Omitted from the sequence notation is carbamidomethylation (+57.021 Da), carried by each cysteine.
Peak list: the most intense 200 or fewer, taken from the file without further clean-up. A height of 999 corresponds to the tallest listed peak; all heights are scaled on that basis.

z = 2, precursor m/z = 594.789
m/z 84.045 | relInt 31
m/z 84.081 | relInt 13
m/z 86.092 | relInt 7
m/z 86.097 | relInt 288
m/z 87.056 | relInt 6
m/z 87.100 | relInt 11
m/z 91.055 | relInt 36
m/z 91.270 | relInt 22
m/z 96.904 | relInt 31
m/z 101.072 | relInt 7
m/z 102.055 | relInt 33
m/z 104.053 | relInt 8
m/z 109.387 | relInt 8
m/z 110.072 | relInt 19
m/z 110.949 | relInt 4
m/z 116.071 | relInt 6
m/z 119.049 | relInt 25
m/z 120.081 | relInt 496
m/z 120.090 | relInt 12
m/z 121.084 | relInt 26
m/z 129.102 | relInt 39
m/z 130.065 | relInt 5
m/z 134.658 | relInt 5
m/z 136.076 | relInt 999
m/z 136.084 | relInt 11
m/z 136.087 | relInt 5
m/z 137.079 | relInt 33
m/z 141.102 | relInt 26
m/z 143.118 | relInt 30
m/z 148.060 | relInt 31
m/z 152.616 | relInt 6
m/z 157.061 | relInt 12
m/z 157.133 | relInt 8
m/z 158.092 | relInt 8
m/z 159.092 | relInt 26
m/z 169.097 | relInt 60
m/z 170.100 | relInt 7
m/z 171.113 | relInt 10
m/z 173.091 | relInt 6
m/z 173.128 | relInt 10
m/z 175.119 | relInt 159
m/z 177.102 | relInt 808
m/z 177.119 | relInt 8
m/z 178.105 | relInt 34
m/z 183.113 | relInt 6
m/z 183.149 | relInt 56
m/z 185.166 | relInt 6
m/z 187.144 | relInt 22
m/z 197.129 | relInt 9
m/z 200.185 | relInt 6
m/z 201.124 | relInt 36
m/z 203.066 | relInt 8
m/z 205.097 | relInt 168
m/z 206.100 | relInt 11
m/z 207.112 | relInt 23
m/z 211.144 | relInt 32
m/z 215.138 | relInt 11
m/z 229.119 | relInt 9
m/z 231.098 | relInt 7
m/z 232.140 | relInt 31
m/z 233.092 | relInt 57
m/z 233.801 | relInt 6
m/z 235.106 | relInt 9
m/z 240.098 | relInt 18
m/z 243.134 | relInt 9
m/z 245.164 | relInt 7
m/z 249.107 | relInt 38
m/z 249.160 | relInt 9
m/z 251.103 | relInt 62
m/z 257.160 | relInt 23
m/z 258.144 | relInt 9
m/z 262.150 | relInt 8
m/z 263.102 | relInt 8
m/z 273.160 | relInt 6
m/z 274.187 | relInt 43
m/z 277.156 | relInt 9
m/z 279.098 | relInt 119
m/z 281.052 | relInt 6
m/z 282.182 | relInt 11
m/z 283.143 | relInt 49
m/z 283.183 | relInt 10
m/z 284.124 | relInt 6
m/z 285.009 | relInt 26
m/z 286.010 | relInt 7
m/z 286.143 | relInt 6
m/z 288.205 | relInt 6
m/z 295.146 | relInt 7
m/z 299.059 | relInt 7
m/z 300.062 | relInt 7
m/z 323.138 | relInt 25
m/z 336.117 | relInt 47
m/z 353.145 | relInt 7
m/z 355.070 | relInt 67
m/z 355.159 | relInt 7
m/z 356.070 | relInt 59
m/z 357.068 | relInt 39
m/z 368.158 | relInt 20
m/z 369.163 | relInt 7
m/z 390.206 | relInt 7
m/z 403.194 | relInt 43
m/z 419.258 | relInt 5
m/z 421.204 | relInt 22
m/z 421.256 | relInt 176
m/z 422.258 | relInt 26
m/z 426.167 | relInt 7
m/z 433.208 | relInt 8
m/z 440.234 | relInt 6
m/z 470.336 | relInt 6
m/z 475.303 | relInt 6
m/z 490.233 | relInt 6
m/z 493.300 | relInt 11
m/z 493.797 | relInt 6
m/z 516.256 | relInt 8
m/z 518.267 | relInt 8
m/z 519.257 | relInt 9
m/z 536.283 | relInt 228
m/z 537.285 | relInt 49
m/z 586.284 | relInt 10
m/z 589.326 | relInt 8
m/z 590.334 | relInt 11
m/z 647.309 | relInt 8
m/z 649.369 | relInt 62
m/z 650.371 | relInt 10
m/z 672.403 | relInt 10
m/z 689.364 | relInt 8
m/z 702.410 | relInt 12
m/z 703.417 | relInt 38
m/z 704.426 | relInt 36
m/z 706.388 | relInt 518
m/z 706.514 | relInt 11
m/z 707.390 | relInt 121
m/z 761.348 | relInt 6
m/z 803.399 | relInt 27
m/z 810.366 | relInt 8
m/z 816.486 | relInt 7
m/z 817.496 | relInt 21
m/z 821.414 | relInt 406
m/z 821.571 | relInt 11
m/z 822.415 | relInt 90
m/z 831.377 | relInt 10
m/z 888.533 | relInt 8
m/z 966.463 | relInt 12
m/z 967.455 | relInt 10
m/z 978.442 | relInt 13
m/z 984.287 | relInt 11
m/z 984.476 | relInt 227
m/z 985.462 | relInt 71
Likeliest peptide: GFYDGIDFVR
ID confidence: confident, 99%
Could also be: none
Calculated monoisotopic mass: 1187.5611 Da | Share of listed intensity explained: 76% | Backbone bonds with an ion: 8 of 9 | Observed mass: 1187.563 Da | Order not shown by the fragments: G1-F2
Ions assigned: {"86.097": "imm(L/I)", "87.100": "imm(L/I) 13C", "120.081": "imm(F)", "121.084": "imm(F) 13C", "136.076": "imm(Y)", "137.079": "imm(Y) 13C", "143.118": "int GI-CO", "158.092": "y1-NH3", "171.113": "int GI", "175.119": "y1", "177.102": "a2", "178.105": "a2 13C", "201.124": "int ID-CO", "205.097": "b2", "206.100": "b2 13C", "229.119": "int ID", "235.106": "int DF-CO", "251.103": "int YD-CO", "257.160": "y2-NH3", "263.102": "int DF", "274.187": "y2", "279.098": "int YD", "336.117": "int YDG", "368.158": "b3", "369.163": "b3 13C", "421.256": "y3", "422.258": "y3 13C", "426.167": "int FYD", "433.208": "int GIDF", "518.267": "y4-H2O", "519.257": "y4-NH3", "536.283": "y4", "537.285": "y4 13C", "649.369": "y5", "650.371": "y5 13C", "689.364": "y6-NH3", "706.388": "y6", "707.390": "y6 13C", "803.399": "y7-H2O", "821.414": "y7", "822.415": "y7 13C", "966.463": "y8-H2O", "967.455": "y8-NH3", "984.476": "y8"}

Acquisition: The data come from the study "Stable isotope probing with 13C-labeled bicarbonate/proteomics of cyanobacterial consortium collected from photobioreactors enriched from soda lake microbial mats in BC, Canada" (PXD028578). The biological source of the sample is Phormidium sp. OSCR. The proteins were cleaved with trypsin. The spectra come from Q Exactive, and fragmentation was by HCD.